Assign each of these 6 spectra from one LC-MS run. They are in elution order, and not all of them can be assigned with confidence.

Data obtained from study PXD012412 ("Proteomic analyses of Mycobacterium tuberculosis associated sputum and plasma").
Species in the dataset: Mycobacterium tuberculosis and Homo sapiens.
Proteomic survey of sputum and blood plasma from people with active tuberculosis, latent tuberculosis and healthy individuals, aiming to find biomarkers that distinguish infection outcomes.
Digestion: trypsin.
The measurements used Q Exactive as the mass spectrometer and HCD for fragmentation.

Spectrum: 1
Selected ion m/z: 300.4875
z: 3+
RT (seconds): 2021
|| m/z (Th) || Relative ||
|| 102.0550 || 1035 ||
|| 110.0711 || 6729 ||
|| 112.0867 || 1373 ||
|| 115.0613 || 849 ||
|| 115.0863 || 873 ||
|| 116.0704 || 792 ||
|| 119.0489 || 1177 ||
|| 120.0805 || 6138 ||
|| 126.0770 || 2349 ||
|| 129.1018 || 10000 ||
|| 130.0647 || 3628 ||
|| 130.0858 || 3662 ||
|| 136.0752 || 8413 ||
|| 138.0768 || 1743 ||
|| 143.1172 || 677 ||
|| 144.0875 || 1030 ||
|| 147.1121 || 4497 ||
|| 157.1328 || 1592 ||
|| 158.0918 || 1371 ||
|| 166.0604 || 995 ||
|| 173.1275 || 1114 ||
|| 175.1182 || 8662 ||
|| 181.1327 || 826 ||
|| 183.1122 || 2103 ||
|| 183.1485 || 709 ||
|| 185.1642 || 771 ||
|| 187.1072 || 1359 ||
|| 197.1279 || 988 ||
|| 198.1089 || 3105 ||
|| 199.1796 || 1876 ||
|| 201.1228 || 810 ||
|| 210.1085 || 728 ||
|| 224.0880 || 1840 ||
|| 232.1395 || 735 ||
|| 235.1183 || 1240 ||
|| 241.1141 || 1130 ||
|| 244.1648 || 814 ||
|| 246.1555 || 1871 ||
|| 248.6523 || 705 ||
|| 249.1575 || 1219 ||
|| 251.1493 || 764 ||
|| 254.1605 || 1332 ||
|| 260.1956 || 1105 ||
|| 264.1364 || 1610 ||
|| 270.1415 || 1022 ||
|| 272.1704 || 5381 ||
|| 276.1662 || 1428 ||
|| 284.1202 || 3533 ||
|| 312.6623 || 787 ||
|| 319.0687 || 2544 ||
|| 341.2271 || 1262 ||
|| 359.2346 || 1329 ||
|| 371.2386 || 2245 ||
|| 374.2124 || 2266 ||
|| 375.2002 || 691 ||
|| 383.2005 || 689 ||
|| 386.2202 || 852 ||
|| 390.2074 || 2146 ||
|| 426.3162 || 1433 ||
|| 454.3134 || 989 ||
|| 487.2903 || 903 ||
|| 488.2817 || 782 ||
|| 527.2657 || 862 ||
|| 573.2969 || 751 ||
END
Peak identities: 175.1182 = y1, 246.1555 = y2, 359.2346 = y3, 248.6523 = y4²⁺, 158.0918 = y1-NH3, 341.2271 = y3-H2O, 110.0711 = H immonium, 112.0867 = R-NH3 immonium
Ranked matches:
- KDC(cam)HLAR | favoured

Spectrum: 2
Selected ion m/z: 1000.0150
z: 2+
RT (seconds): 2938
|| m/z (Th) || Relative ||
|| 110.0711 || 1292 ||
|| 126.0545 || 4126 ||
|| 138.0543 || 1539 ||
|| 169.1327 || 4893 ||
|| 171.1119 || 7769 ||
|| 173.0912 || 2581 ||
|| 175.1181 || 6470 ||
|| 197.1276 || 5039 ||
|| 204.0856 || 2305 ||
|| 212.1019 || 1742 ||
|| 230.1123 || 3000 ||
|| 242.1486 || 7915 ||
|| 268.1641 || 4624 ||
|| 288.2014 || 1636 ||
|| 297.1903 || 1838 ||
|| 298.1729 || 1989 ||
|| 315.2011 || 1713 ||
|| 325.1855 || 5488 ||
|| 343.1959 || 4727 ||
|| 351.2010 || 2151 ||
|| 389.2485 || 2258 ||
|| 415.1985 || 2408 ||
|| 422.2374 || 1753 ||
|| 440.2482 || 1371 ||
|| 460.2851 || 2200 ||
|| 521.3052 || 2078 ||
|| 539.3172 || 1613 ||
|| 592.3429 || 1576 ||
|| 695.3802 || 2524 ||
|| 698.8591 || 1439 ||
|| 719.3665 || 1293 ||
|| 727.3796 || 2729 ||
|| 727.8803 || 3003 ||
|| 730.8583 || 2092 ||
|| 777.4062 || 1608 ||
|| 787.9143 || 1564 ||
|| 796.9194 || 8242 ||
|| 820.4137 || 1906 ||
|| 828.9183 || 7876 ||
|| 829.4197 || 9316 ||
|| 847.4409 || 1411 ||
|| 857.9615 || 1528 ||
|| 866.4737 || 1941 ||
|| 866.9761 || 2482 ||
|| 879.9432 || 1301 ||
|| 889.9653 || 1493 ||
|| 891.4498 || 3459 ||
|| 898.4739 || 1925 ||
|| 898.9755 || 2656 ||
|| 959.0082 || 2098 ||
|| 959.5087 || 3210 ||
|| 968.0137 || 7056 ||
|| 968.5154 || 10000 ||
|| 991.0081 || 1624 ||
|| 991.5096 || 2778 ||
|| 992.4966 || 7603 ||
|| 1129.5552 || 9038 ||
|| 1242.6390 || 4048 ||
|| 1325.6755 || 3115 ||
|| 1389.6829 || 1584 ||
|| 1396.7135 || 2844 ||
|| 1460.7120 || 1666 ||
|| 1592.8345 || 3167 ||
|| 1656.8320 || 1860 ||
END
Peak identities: 175.1181 = y1, 288.2014 = y2, 389.2485 = y3, 460.2851 = y4, 777.4062 = y5, 891.4498 = y6, 992.4966 = y7, 1129.5552 = y8, 1242.6390 = y9, 1389.6829 = y10, 1460.7120 = y11, 730.8583 = y11²⁺, 1656.8320 = y13, 828.9183 = y13²⁺, 171.1119 = b2, 242.1486 = b3, 343.1959 = b4, 440.2482 = b5, 539.3172 = b6, 1325.6755 = y10-CH4SO, 1396.7135 = y11-CH4SO, 698.8591 = y11-CH4SO²⁺, 1592.8345 = y13-CH4SO, 796.9194 = y13-CH4SO²⁺, 325.1855 = b4-H2O, 422.2374 = b5-H2O, 521.3052 = b6-H2O, 592.3429 = b7-H2O, 315.2011 = a4, 968.0137 = precursor-CH4SO²⁺, 991.0081 = precursor-H2O²⁺, 169.1327 = int PV-CO, 173.0912 = int AT, 197.1276 = int PV, 212.1019 = int GAT-H2O, 230.1123 = int GAT, 268.1641 = int PVA, 298.1729 = int TPV, 415.1985 = int PVAM(ox), 110.0711 = H immonium, 829.4197 = y13²⁺+i, 968.5154 = precursor-CH4SO²⁺+i, 991.5096 = precursor-H2O²⁺+i
Ranked matches:
- LGATPVAM(ox)LHTNN(hexnac)ATLR | favoured
- LGATPVAM(ox)LHTN(hexnac)NATLR | outside chance
Localization is not certain.
Protein: BPI fold-containing family B member 2 (BPIFB2, Q8N4F0)
Protein positions: 320-336

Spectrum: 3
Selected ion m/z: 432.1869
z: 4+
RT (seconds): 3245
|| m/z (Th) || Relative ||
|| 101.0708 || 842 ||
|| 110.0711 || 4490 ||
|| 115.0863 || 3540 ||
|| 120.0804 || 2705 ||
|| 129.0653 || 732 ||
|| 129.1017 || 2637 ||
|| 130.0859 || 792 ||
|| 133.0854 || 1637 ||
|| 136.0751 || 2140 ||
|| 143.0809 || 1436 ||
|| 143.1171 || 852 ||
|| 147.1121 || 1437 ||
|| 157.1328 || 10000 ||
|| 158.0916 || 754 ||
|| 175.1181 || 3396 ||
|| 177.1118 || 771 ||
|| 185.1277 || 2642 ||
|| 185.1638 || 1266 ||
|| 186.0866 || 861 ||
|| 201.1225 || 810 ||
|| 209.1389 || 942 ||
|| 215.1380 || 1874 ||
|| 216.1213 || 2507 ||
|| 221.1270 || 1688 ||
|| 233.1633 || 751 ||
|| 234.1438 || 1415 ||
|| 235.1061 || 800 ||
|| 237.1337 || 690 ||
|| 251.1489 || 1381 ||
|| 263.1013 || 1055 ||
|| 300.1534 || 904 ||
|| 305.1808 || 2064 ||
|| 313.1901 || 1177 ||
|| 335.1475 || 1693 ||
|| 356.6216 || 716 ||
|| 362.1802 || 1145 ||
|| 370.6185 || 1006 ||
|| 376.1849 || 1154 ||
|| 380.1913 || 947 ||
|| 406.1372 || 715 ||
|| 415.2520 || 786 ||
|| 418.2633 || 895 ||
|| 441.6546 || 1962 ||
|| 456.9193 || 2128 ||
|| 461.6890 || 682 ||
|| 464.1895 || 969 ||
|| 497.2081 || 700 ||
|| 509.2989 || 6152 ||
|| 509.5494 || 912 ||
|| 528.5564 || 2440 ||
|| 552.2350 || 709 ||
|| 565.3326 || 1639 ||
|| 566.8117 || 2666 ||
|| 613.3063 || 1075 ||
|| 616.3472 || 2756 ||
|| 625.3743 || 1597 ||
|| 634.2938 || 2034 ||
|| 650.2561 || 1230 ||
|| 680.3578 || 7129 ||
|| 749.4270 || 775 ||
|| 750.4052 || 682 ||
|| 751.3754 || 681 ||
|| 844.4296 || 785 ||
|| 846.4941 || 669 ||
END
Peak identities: 175.1181 = y1, 335.1475 = y2, 464.1895 = y3, 634.2938 = y5, 844.4296 = y7, 650.2561 = y10²⁺, 143.0809 = b2, 158.0916 = y1-NH3, 115.0863 = a2, 101.0708 = Q immonium
Ranked matches:
- AAGGAVC(cam)EQPLGLEC(cam)R with a calcium ion in place of two protons (+37.947 Da) (unlocalised) | uncertain

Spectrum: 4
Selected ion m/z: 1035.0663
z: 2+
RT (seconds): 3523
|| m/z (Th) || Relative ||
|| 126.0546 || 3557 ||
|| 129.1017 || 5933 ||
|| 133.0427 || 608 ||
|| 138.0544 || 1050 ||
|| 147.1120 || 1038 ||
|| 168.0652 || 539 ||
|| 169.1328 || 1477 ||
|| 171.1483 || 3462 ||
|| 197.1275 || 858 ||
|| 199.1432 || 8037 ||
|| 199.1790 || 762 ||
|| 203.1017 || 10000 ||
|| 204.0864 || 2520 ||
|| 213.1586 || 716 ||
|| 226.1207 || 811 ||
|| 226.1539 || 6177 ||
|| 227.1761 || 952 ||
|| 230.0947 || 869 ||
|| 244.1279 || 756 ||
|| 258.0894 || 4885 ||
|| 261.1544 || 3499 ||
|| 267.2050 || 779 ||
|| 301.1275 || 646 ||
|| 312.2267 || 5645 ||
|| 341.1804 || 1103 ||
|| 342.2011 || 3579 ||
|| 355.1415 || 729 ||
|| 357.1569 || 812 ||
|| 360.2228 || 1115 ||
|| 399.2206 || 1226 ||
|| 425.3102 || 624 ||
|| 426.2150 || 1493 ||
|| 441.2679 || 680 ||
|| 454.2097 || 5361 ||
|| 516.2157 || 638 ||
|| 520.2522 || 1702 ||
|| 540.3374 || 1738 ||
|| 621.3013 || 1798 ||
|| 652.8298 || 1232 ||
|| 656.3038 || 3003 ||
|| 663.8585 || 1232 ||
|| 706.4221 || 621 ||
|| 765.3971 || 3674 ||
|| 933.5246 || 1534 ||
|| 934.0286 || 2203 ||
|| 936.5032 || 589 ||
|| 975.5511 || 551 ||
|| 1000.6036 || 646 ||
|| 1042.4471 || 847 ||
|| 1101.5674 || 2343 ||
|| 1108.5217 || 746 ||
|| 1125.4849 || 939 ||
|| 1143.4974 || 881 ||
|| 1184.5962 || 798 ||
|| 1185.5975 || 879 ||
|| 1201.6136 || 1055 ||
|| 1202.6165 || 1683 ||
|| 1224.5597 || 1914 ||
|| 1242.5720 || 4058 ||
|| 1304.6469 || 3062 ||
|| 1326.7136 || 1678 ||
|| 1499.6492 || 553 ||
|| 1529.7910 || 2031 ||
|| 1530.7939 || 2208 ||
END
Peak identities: 147.1120 = y1, 261.1544 = y2, 360.2228 = y3, 520.2522 = y4, 621.3013 = y5, 1108.5217 = y8, 1304.6469 = y10, 652.8298 = y10²⁺, 1529.7910 = y12, 765.3971 = y12²⁺, 199.1432 = b2, 312.2267 = b3, 425.3102 = b4, 540.3374 = b5, 129.1017 = y1-H2O, 244.1279 = y2-NH3, 171.1483 = a2, 341.1804 = int DPK, 342.2011 = int LLD, 441.2679 = int VLLD, 133.0427 = C(cam) immonium, 1530.7939 = y12+i
Ranked matches:
- VVLLDPKPVAN(hexnac)VTC(cam)VNK | probable
Modified residues: an N-acetylhexosamine on N11 and carbamidomethylation on C14
Elemental formula: C91H157N23O29S
Theoretical neutral mass: 2068.1238 Da
Bond coverage: 11 of 16
Protein: Mucin-5B (MUC5B, Q9HC84)
Protein positions: 5036-5052

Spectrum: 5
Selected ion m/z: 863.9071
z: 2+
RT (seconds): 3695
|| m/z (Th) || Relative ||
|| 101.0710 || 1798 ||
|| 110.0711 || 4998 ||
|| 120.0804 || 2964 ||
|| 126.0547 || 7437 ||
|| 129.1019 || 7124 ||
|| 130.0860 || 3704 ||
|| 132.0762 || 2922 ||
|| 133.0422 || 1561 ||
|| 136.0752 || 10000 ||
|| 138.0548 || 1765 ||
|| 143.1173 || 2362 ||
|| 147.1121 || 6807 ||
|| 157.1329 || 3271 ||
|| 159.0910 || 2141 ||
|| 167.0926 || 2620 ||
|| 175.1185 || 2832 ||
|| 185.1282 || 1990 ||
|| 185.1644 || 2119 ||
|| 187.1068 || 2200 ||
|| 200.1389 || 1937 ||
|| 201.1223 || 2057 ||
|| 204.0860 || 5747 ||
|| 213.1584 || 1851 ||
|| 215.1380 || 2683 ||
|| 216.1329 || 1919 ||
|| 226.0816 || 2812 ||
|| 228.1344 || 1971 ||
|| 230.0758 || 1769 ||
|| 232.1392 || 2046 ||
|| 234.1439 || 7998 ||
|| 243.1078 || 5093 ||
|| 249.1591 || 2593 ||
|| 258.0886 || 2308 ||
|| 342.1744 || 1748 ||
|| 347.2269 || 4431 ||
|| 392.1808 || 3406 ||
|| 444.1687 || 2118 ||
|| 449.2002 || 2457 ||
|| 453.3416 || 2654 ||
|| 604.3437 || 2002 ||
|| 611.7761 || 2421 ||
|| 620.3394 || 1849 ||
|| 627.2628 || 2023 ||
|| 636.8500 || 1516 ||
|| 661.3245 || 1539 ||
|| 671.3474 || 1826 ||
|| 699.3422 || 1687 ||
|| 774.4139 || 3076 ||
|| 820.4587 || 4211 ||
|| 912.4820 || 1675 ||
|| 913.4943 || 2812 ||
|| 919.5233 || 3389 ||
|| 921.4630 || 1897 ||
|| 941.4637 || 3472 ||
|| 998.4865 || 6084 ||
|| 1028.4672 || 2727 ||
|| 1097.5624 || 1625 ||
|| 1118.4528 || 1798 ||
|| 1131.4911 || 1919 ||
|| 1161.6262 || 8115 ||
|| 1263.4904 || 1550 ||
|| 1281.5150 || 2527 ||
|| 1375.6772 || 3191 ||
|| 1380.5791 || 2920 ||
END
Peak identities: 147.1121 = y1, 234.1439 = y2, 347.2269 = y3, 1028.4672 = y9, 611.7761 = y10²⁺, 392.1808 = b3, 699.3422 = b5, 1118.4528 = b9, 1281.5150 = b10, 1380.5791 = b11, 129.1019 = y1-H2O, 130.0860 = y1-NH3, 216.1329 = y2-H2O, 249.1591 = a2, 671.3474 = a5, 110.0711 = H immonium, 133.0422 = C(cam) immonium, 136.0752 = Y immonium
Ranked matches:
- LYDLH(cam)GDC(cam)SYVLSK | favoured

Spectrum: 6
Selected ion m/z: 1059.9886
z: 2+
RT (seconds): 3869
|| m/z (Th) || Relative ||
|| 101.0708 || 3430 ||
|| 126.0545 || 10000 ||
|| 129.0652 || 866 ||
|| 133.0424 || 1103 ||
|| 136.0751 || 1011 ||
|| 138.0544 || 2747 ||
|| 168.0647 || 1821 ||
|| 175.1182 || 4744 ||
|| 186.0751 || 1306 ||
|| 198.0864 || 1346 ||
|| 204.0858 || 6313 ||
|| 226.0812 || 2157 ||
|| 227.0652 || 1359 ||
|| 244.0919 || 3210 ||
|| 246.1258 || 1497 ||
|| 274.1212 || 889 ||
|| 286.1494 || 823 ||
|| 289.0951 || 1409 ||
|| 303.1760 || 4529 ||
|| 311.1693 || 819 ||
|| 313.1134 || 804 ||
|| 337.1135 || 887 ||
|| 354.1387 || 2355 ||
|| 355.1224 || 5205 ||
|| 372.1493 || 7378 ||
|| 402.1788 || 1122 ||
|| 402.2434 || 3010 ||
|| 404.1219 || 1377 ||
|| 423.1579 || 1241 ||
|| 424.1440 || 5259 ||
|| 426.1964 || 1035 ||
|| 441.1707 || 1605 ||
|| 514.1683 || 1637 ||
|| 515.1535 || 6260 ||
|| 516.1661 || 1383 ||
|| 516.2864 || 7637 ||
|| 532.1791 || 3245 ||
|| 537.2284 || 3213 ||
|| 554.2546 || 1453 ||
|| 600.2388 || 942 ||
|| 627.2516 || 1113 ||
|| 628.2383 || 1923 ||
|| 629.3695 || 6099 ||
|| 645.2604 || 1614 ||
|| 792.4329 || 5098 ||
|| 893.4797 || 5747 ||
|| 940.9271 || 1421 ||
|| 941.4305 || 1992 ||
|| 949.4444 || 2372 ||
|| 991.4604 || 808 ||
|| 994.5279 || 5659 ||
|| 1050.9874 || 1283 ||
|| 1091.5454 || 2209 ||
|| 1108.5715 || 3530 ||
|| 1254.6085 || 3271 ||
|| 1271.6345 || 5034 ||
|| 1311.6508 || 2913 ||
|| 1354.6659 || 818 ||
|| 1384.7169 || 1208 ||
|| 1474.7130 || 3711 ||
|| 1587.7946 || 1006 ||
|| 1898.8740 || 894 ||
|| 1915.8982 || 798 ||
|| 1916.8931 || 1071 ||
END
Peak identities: 175.1182 = y1, 303.1760 = y2, 402.2434 = y3, 516.2864 = y4, 629.3695 = y5, 792.4329 = y6, 893.4797 = y7, 994.5279 = y8, 1311.6508 = y9, 1474.7130 = y10, 1587.7946 = y11, 244.0919 = b2, 372.1493 = b3, 532.1791 = b4, 645.2604 = b5, 286.1494 = y2-NH3, 226.0812 = b2-H2O, 227.0652 = b2-NH3, 354.1387 = b3-H2O, 355.1224 = b3-NH3, 514.1683 = b4-H2O, 515.1535 = b4-NH3, 627.2516 = b5-H2O, 628.2383 = b5-NH3, 101.0708 = a1, 1050.9874 = precursor-H2O²⁺, 246.1258 = int C(cam)I-CO, 274.1212 = int C(cam)I, 289.0951 = int QC(cam), 402.1788 = int QC(cam)I, 404.1219 = int DQC(cam), 133.0424 = C(cam) immonium, 136.0751 = Y immonium
Ranked matches:
- QDQC(cam)IYN(hexnac)TTYLNVQR | uncertain